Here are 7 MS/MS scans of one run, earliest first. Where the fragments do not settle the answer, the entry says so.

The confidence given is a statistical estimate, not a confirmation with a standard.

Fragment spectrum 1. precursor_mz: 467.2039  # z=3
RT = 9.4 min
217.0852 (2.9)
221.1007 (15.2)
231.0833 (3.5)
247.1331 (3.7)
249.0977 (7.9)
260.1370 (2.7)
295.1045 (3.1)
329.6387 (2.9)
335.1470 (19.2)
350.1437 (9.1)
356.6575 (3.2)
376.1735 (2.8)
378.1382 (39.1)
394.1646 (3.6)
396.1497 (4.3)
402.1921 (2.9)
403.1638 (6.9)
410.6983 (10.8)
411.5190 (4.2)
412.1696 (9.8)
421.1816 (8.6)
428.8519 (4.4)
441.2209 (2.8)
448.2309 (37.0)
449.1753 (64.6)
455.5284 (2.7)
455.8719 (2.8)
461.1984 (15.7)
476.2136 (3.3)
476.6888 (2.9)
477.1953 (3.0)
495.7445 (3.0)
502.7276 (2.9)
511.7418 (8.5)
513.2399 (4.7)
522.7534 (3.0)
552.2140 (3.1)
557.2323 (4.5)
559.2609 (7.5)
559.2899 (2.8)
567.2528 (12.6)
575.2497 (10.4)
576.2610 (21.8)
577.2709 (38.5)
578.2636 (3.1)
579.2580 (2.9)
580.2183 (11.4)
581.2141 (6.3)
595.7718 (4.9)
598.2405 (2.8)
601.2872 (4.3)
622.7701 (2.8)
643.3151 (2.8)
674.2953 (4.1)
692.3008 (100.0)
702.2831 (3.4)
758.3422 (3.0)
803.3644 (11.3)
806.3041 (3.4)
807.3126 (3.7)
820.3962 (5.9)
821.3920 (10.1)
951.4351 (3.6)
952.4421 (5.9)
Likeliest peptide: E(-h2o)HEAMKDELC(cam)R
ID confidence: 0.65
Other contenders: EHE(-h2o)AMKDELC(cam)R [0.15]
The doubt is over which residue is modified.
Labelled peaks under the best match:
217.0852 (2.9) [?]
221.1007 (15.2) [a2]
231.0833 (3.5) [b2-H2O]
247.1331 (3.7) [?]
249.0977 (7.9) [b2]
260.1370 (2.7) [?]
295.1045 (3.1) [?]
329.6387 (2.9) [?]
335.1470 (19.2) [y2]
350.1437 (9.1) [a3]
356.6575 (3.2) [?]
376.1735 (2.8) [?]
378.1382 (39.1) [b3]
394.1646 (3.6) [?]
396.1497 (4.3) [?]
402.1921 (2.9) [y6-NH3^2]
403.1638 (6.9) [b7-H2O^2]
410.6983 (10.8) [y6^2]
411.5190 (4.2) [?]
412.1696 (9.8) [b7^2]
421.1816 (8.6) [a4]
428.8519 (4.4) [?]
441.2209 (2.8) [?]
448.2309 (37.0) [y3]
449.1753 (64.6) [b4]
455.5284 (2.7) [?]
455.8719 (2.8) [?]
461.1984 (15.7) [prec-H2O^3]
476.2136 (3.3) [y7^2]
476.6888 (2.9) [b8^2]
477.1953 (3.0) [b8^2 isotope]
495.7445 (3.0) [?]
502.7276 (2.9) [y8-H2O^2]
511.7418 (8.5) [y8^2]
513.2399 (4.7) [?]
522.7534 (3.0) [?]
552.2140 (3.1) [?]
557.2323 (4.5) [?]
559.2609 (7.5) [y4-H2O]
559.2899 (2.8) [?]
567.2528 (12.6) [y9-H2O^2]
575.2497 (10.4) [?]
576.2610 (21.8) [y9^2]
577.2709 (38.5) [y4]
578.2636 (3.1) [?]
579.2580 (2.9) [?]
580.2183 (11.4) [b5]
581.2141 (6.3) [?]
595.7718 (4.9) [?]
598.2405 (2.8) [?]
601.2872 (4.3) [?]
622.7701 (2.8) [?]
643.3151 (2.8) [?]
674.2953 (4.1) [y5-H2O]
692.3008 (100.0) [y5]
702.2831 (3.4) [?]
758.3422 (3.0) [?]
803.3644 (11.3) [y6-NH3]
806.3041 (3.4) [b7-NH3]
807.3126 (3.7) [?]
820.3962 (5.9) [y6]
821.3920 (10.1) [?]
951.4351 (3.6) [y7]
952.4421 (5.9) [?]

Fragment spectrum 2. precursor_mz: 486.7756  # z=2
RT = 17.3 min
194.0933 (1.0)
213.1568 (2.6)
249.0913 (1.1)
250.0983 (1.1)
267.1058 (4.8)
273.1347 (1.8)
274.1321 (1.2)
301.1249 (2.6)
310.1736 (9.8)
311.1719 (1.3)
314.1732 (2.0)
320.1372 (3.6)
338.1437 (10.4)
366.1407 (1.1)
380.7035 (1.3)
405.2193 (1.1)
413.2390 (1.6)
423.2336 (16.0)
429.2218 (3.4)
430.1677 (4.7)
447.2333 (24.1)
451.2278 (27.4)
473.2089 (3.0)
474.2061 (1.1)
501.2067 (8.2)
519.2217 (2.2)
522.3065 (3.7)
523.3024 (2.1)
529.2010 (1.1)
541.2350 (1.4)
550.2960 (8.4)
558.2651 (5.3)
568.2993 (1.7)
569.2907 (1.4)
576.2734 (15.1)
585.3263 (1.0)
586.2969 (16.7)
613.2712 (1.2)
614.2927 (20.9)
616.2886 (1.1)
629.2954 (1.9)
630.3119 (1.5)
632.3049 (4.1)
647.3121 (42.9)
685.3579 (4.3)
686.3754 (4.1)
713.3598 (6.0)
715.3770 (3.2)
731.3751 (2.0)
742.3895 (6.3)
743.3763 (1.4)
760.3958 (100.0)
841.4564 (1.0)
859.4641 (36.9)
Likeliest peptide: IVLAEHYK
ID confidence: 0.99
Other contenders: none
Intensity explained: 71%
Organism: Homo sapiens
Labelled peaks:
194.0933 (1.0) [?]
213.1568 (2.6) [b2]
249.0913 (1.1) [?]
250.0983 (1.1) [?]
267.1058 (4.8) [int. EH]
273.1347 (1.8) [?]
274.1321 (1.2) [?]
301.1249 (2.6) [?]
310.1736 (9.8) [y2]
311.1719 (1.3) [?]
314.1732 (2.0) [?]
320.1372 (3.6) [?]
338.1437 (10.4) [int. AEH]
366.1407 (1.1) [?]
380.7035 (1.3) [y6^2]
405.2193 (1.1) [?]
413.2390 (1.6) [int. VLAE]
423.2336 (16.0) [?]
429.2218 (3.4) [y3-H2O]
430.1677 (4.7) [int. EHY]
447.2333 (24.1) [y3]
451.2278 (27.4) [int. LAEH]
473.2089 (3.0) [?]
474.2061 (1.1) [?]
501.2067 (8.2) [int. AEHY]
519.2217 (2.2) [?]
522.3065 (3.7) [?]
523.3024 (2.1) [?]
529.2010 (1.1) [?]
541.2350 (1.4) [?]
550.2960 (8.4) [?]
558.2651 (5.3) [y4-H2O]
568.2993 (1.7) [?]
569.2907 (1.4) [?]
576.2734 (15.1) [y4]
585.3263 (1.0) [?]
586.2969 (16.7) [?]
613.2712 (1.2) [?]
614.2927 (20.9) [?]
616.2886 (1.1) [?]
629.2954 (1.9) [y5-H2O]
630.3119 (1.5) [?]
632.3049 (4.1) [?]
647.3121 (42.9) [y5]
685.3579 (4.3) [?]
686.3754 (4.1) [?]
713.3598 (6.0) [?]
715.3770 (3.2) [?]
731.3751 (2.0) [?]
742.3895 (6.3) [y6-H2O]
743.3763 (1.4) [y6-NH3]
760.3958 (100.0) [y6]
841.4564 (1.0) [y7-H2O]
859.4641 (36.9) [y7]

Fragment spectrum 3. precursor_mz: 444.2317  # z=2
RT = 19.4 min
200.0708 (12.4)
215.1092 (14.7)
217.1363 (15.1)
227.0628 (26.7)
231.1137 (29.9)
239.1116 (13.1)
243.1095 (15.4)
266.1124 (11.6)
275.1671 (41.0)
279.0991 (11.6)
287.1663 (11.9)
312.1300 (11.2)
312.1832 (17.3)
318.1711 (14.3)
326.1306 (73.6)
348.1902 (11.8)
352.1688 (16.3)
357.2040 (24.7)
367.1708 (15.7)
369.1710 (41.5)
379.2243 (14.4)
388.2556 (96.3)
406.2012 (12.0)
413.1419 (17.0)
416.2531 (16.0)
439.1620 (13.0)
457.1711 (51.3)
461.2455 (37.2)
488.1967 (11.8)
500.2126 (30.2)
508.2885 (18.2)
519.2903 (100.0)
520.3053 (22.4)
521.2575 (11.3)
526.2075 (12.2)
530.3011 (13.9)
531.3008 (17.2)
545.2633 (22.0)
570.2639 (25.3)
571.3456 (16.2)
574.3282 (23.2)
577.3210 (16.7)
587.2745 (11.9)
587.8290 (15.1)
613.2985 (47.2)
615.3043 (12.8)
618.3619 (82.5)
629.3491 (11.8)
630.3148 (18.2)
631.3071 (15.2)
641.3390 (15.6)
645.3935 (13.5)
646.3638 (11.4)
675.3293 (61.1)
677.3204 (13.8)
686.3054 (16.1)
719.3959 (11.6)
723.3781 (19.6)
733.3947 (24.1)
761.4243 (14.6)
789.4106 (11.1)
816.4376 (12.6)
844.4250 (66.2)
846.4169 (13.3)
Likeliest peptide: AT(-h2o)DVMIAGK
ID confidence: 0.85
Other contenders: ATD(-h2o)VMIAGK [0.05]
The doubt is over which residue is modified.
Intensity explained: 31%
Organism: Homo sapiens
Labelled peaks under the best match:
200.0708 (12.4) [?]
215.1092 (14.7) [?]
217.1363 (15.1) [?]
227.0628 (26.7) [?]
231.1137 (29.9) [?]
239.1116 (13.1) [?]
243.1095 (15.4) [?]
266.1124 (11.6) [?]
275.1671 (41.0) [y3]
279.0991 (11.6) [?]
287.1663 (11.9) [?]
312.1300 (11.2) [?]
312.1832 (17.3) [?]
318.1711 (14.3) [?]
326.1306 (73.6) [?]
348.1902 (11.8) [?]
352.1688 (16.3) [?]
357.2040 (24.7) [?]
367.1708 (15.7) [?]
369.1710 (41.5) [b4]
379.2243 (14.4) [?]
388.2556 (96.3) [y4]
406.2012 (12.0) [?]
413.1419 (17.0) [?]
416.2531 (16.0) [?]
439.1620 (13.0) [?]
457.1711 (51.3) [?]
461.2455 (37.2) [?]
488.1967 (11.8) [?]
500.2126 (30.2) [b5]
508.2885 (18.2) [?]
519.2903 (100.0) [y5]
520.3053 (22.4) [?]
521.2575 (11.3) [?]
526.2075 (12.2) [?]
530.3011 (13.9) [?]
531.3008 (17.2) [?]
545.2633 (22.0) [?]
570.2639 (25.3) [?]
571.3456 (16.2) [?]
574.3282 (23.2) [?]
577.3210 (16.7) [?]
587.2745 (11.9) [?]
587.8290 (15.1) [?]
613.2985 (47.2) [b6]
615.3043 (12.8) [?]
618.3619 (82.5) [y6]
629.3491 (11.8) [?]
630.3148 (18.2) [?]
631.3071 (15.2) [?]
641.3390 (15.6) [?]
645.3935 (13.5) [?]
646.3638 (11.4) [?]
675.3293 (61.1) [?]
677.3204 (13.8) [?]
686.3054 (16.1) [?]
719.3959 (11.6) [?]
723.3781 (19.6) [?]
733.3947 (24.1) [y7]
761.4243 (14.6) [?]
789.4106 (11.1) [?]
816.4376 (12.6) [y8]
844.4250 (66.2) [?]
846.4169 (13.3) [?]

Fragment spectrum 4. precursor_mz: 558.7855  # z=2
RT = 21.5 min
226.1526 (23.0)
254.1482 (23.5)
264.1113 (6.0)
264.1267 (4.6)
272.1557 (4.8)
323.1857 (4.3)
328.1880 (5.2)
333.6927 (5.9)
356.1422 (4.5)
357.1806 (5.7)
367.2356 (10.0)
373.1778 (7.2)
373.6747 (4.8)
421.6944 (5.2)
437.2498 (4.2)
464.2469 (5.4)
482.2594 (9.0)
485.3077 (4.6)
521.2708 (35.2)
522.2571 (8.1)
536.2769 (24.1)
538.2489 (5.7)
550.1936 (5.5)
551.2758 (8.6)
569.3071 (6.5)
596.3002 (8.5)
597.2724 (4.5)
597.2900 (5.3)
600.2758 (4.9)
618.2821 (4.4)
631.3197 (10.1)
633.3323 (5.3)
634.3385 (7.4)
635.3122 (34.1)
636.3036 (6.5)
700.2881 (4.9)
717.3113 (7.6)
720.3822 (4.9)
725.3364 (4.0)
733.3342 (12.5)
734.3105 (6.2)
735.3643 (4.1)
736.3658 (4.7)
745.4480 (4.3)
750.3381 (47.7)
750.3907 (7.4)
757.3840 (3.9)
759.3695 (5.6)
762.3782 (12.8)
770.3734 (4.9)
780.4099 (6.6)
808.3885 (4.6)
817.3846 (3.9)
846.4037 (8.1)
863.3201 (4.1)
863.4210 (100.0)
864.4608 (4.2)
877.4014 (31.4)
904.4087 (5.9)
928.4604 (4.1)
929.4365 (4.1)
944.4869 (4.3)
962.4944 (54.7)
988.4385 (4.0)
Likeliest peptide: GPVIDFLNNQ
ID confidence: 0.35
Other contenders: none
Labelled peaks:
226.1526 (23.0) [a3]
254.1482 (23.5) [b3]
264.1113 (6.0) [?]
264.1267 (4.6) [?]
272.1557 (4.8) [?]
323.1857 (4.3) [?]
328.1880 (5.2) [int. VID]
333.6927 (5.9) [?]
356.1422 (4.5) [?]
357.1806 (5.7) [?]
367.2356 (10.0) [b4]
373.1778 (7.2) [?]
373.6747 (4.8) [?]
421.6944 (5.2) [?]
437.2498 (4.2) [?]
464.2469 (5.4) [b5-H2O]
482.2594 (9.0) [b5]
485.3077 (4.6) [?]
521.2708 (35.2) [?]
522.2571 (8.1) [?]
536.2769 (24.1) [?]
538.2489 (5.7) [?]
550.1936 (5.5) [?]
551.2758 (8.6) [?]
569.3071 (6.5) [?]
596.3002 (8.5) [?]
597.2724 (4.5) [?]
597.2900 (5.3) [?]
600.2758 (4.9) [?]
618.2821 (4.4) [y5-NH3]
631.3197 (10.1) [?]
633.3323 (5.3) [?]
634.3385 (7.4) [?]
635.3122 (34.1) [y5]
636.3036 (6.5) [?]
700.2881 (4.9) [?]
717.3113 (7.6) [?]
720.3822 (4.9) [?]
725.3364 (4.0) [?]
733.3342 (12.5) [?]
734.3105 (6.2) [?]
735.3643 (4.1) [?]
736.3658 (4.7) [?]
745.4480 (4.3) [?]
750.3381 (47.7) [y6]
750.3907 (7.4) [?]
757.3840 (3.9) [?]
759.3695 (5.6) [?]
762.3782 (12.8) [?]
770.3734 (4.9) [?]
780.4099 (6.6) [?]
808.3885 (4.6) [?]
817.3846 (3.9) [?]
846.4037 (8.1) [y7-NH3]
863.3201 (4.1) [?]
863.4210 (100.0) [y7]
864.4608 (4.2) [?]
877.4014 (31.4) [?]
904.4087 (5.9) [?]
928.4604 (4.1) [?]
929.4365 (4.1) [?]
944.4869 (4.3) [y8-H2O]
962.4944 (54.7) [y8]
988.4385 (4.0) [?]

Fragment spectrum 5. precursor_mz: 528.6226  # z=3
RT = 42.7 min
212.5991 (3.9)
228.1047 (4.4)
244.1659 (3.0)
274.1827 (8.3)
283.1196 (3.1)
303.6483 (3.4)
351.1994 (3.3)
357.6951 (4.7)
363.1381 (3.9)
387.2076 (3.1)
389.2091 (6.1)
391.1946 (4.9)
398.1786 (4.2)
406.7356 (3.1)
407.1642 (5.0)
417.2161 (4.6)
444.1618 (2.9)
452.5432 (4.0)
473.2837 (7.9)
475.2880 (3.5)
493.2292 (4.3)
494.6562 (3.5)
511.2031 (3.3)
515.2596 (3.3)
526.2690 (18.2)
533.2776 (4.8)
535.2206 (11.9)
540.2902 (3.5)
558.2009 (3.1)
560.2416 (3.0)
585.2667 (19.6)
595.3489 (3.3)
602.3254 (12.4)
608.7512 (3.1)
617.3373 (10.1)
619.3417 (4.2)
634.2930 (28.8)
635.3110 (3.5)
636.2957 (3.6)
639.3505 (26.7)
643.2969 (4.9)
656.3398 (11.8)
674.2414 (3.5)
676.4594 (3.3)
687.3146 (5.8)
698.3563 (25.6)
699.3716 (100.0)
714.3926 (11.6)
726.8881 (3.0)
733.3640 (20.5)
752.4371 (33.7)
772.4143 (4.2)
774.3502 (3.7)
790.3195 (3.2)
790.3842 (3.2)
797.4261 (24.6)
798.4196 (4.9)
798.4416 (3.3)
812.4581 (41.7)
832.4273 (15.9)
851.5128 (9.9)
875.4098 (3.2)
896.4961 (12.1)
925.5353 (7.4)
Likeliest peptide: (+26)-AGHDQVVVLLHDVR
ID confidence: 0.75
Other contenders: none
Labelled peaks:
212.5991 (3.9) [?]
228.1047 (4.4) [?]
244.1659 (3.0) [?]
274.1827 (8.3) [y2]
283.1196 (3.1) [?]
303.6483 (3.4) [?]
351.1994 (3.3) [?]
357.6951 (4.7) [?]
363.1381 (3.9) [?]
387.2076 (3.1) [?]
389.2091 (6.1) [y3]
391.1946 (4.9) [?]
398.1786 (4.2) [?]
406.7356 (3.1) [?]
407.1642 (5.0) [b4]
417.2161 (4.6) [?]
444.1618 (2.9) [?]
452.5432 (4.0) [?]
473.2837 (7.9) [?]
475.2880 (3.5) [?]
493.2292 (4.3) [?]
494.6562 (3.5) [?]
511.2031 (3.3) [?]
515.2596 (3.3) [?]
526.2690 (18.2) [y4]
533.2776 (4.8) [?]
535.2206 (11.9) [b5]
540.2902 (3.5) [?]
558.2009 (3.1) [?]
560.2416 (3.0) [?]
585.2667 (19.6) [?]
595.3489 (3.3) [?]
602.3254 (12.4) [?]
608.7512 (3.1) [?]
617.3373 (10.1) [?]
619.3417 (4.2) [?]
634.2930 (28.8) [b6]
635.3110 (3.5) [?]
636.2957 (3.6) [?]
639.3505 (26.7) [y5]
643.2969 (4.9) [?]
656.3398 (11.8) [?]
674.2414 (3.5) [?]
676.4594 (3.3) [?]
687.3146 (5.8) [?]
698.3563 (25.6) [?]
699.3716 (100.0) [?]
714.3926 (11.6) [?]
726.8881 (3.0) [?]
733.3640 (20.5) [b7]
752.4371 (33.7) [y6]
772.4143 (4.2) [?]
774.3502 (3.7) [?]
790.3195 (3.2) [?]
790.3842 (3.2) [?]
797.4261 (24.6) [?]
798.4196 (4.9) [?]
798.4416 (3.3) [?]
812.4581 (41.7) [?]
832.4273 (15.9) [b8]
851.5128 (9.9) [y7]
875.4098 (3.2) [?]
896.4961 (12.1) [?]
925.5353 (7.4) [?]

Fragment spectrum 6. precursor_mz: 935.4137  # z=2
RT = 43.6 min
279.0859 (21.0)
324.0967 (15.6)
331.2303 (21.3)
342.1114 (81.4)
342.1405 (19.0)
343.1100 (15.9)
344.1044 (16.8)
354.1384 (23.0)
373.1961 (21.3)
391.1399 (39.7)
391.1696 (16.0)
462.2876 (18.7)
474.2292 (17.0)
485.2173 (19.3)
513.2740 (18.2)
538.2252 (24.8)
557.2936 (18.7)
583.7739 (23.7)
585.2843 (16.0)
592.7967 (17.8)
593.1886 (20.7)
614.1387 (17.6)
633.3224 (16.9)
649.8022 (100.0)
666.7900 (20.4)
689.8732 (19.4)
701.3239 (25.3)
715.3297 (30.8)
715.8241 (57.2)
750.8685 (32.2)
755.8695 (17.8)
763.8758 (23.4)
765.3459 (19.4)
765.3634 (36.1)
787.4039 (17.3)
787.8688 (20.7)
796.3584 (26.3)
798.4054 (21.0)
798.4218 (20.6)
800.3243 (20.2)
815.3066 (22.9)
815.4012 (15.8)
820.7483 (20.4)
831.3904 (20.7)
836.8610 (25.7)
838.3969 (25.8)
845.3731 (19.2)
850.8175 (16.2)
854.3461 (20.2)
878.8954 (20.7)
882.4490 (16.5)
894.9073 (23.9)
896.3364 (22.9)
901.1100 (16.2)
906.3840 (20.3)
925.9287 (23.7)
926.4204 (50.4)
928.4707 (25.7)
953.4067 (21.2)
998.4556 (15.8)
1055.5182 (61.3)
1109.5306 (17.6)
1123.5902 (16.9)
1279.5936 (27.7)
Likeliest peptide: VHTVM(ox)TLEQQDMVC(cam)Y
ID confidence: 0.50
Other contenders: none
Labelled peaks:
279.0859 (21.0) [?]
324.0967 (15.6) [?]
331.2303 (21.3) [?]
342.1114 (81.4) [y2]
342.1405 (19.0) [?]
343.1100 (15.9) [?]
344.1044 (16.8) [?]
354.1384 (23.0) [?]
373.1961 (21.3) [?]
391.1399 (39.7) [?]
391.1696 (16.0) [?]
462.2876 (18.7) [?]
474.2292 (17.0) [?]
485.2173 (19.3) [int. HTVM(ox)]
513.2740 (18.2) [?]
538.2252 (24.8) [?]
557.2936 (18.7) [?]
583.7739 (23.7) [b10-NH3^2]
585.2843 (16.0) [?]
592.7967 (17.8) [?]
593.1886 (20.7) [?]
614.1387 (17.6) [?]
633.3224 (16.9) [?]
649.8022 (100.0) [b11^2]
666.7900 (20.4) [?]
689.8732 (19.4) [?]
701.3239 (25.3) [?]
715.3297 (30.8) [b12^2]
715.8241 (57.2) [?]
750.8685 (32.2) [?]
755.8695 (17.8) [b13-H2O^2]
763.8758 (23.4) [?]
765.3459 (19.4) [?]
765.3634 (36.1) [?]
787.4039 (17.3) [?]
787.8688 (20.7) [?]
796.3584 (26.3) [?]
798.4054 (21.0) [?]
798.4218 (20.6) [b7]
800.3243 (20.2) [?]
815.3066 (22.9) [y6]
815.4012 (15.8) [?]
820.7483 (20.4) [?]
831.3904 (20.7) [?]
836.8610 (25.7) [?]
838.3969 (25.8) [?]
845.3731 (19.2) [?]
850.8175 (16.2) [?]
854.3461 (20.2) [?]
878.8954 (20.7) [?]
882.4490 (16.5) [?]
894.9073 (23.9) [?]
896.3364 (22.9) [?]
901.1100 (16.2) [?]
906.3840 (20.3) [?]
925.9287 (23.7) [?]
926.4204 (50.4) [prec-H2O^2]
928.4707 (25.7) [?]
953.4067 (21.2) [?]
998.4556 (15.8) [?]
1055.5182 (61.3) [b9]
1109.5306 (17.6) [?]
1123.5902 (16.9) [?]
1279.5936 (27.7) [?]

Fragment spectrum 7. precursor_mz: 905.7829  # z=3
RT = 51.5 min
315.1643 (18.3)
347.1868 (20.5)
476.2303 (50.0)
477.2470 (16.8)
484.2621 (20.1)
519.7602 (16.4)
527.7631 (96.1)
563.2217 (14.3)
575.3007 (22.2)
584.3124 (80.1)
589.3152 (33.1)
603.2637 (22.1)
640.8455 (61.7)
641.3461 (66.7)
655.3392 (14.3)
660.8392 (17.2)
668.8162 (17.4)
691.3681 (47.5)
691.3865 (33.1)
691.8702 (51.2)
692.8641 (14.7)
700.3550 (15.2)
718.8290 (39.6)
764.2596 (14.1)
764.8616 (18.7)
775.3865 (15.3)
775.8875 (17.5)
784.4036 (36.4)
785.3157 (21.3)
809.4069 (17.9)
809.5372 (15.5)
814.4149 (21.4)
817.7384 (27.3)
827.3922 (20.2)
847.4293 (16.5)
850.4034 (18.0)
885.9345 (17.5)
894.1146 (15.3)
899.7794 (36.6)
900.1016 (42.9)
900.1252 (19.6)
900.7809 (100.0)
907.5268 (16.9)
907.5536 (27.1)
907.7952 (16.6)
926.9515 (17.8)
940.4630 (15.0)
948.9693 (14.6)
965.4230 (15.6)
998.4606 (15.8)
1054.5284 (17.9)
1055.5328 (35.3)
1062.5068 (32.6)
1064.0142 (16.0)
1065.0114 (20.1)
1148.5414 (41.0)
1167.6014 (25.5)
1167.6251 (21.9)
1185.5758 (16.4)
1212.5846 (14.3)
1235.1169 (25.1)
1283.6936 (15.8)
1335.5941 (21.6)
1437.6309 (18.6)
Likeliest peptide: M(ox)VPKPEEINLLTGESDTQQIEAEK
ID confidence: 0.85
Other contenders: none
Intensity explained: 51%
Organism: Homo sapiens
Labelled peaks:
315.1643 (18.3) [?]
347.1868 (20.5) [y3]
476.2303 (50.0) [y4]
477.2470 (16.8) [?]
484.2621 (20.1) [?]
519.7602 (16.4) [?]
527.7631 (96.1) [b9^2]
563.2217 (14.3) [?]
575.3007 (22.2) [b10-H2O^2]
584.3124 (80.1) [b10^2]
589.3152 (33.1) [y5]
603.2637 (22.1) [?]
640.8455 (61.7) [b11^2]
641.3461 (66.7) [b11^2 isotope]
655.3392 (14.3) [?]
660.8392 (17.2) [?]
668.8162 (17.4) [?]
691.3681 (47.5) [b12^2]
691.3865 (33.1) [?]
691.8702 (51.2) [b12^2 isotope]
692.8641 (14.7) [?]
700.3550 (15.2) [y6-NH3]
718.8290 (39.6) [?]
764.2596 (14.1) [?]
764.8616 (18.7) [?]
775.3865 (15.3) [b14-H2O^2]
775.8875 (17.5) [b14-NH3^2]
784.4036 (36.4) [b14^2]
785.3157 (21.3) [?]
809.4069 (17.9) [?]
809.5372 (15.5) [?]
814.4149 (21.4) [?]
817.7384 (27.3) [?]
827.3922 (20.2) [b7]
847.4293 (16.5) [?]
850.4034 (18.0) [?]
885.9345 (17.5) [?]
894.1146 (15.3) [?]
899.7794 (36.6) [prec-H2O^3]
900.1016 (42.9) [prec-NH3^3]
900.1252 (19.6) [?]
900.7809 (100.0) [?]
907.5268 (16.9) [?]
907.5536 (27.1) [?]
907.7952 (16.6) [?]
926.9515 (17.8) [b17-H2O^2]
940.4630 (15.0) [b8]
948.9693 (14.6) [?]
965.4230 (15.6) [?]
998.4606 (15.8) [?]
1054.5284 (17.9) [b9]
1055.5328 (35.3) [?]
1062.5068 (32.6) [?]
1064.0142 (16.0) [b19^2]
1065.0114 (20.1) [y19-H2O^2]
1148.5414 (41.0) [y10]
1167.6014 (25.5) [b10]
1167.6251 (21.9) [?]
1185.5758 (16.4) [?]
1212.5846 (14.3) [?]
1235.1169 (25.1) [y22^2]
1283.6936 (15.8) [?]
1335.5941 (21.6) [?]
1437.6309 (18.6) [?]

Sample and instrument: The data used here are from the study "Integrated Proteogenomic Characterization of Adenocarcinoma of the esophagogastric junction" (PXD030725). The biological source of the sample is Homo sapiens. Sample conditions: material: esophagogastric junction tissue. Proteins were subjected to digestion with trypsin. What were the spectra measured on? autoflex.